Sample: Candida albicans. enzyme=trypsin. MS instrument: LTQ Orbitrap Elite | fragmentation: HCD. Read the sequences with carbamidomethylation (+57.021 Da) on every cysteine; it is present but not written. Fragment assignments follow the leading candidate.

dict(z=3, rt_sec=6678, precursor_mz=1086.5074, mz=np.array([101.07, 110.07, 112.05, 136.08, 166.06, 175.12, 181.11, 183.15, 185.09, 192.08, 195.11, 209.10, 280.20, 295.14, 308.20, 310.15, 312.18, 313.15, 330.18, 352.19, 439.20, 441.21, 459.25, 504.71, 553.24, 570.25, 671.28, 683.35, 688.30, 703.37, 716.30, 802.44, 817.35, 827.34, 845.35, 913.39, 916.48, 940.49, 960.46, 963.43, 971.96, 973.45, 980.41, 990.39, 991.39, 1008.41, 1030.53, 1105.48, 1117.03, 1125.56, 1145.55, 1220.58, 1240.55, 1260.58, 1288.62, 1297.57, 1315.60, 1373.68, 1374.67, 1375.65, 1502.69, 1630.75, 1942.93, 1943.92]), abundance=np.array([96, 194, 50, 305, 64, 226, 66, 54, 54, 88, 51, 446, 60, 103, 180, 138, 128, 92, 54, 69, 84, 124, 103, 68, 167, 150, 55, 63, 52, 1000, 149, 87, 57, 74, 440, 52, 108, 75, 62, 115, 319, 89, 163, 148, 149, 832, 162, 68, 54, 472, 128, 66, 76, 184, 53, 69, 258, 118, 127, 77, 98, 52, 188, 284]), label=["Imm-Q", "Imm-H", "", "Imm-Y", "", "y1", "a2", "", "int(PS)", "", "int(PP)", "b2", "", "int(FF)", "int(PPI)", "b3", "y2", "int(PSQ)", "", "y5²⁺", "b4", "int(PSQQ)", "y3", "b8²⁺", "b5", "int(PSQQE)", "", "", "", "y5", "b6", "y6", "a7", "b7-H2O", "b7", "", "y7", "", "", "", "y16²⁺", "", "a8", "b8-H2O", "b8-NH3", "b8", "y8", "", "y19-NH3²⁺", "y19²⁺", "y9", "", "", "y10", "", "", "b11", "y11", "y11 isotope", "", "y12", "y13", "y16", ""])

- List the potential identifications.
  * AHTENYEYPPIPSQQELDDNNVPFFHR (0.99)